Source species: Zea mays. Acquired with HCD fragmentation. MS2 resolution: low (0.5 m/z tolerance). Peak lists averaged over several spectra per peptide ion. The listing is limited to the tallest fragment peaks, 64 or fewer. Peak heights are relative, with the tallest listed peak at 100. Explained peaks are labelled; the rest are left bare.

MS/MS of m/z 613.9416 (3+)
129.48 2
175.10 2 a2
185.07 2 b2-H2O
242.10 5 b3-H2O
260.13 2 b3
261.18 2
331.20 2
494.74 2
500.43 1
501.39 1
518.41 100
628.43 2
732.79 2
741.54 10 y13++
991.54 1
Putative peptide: DSGVPENDNHANVTENK (confidence 90%)
Modifications: none
Calculated monoisotopic mass: 1838.8031 Da
Explained intensity: 16%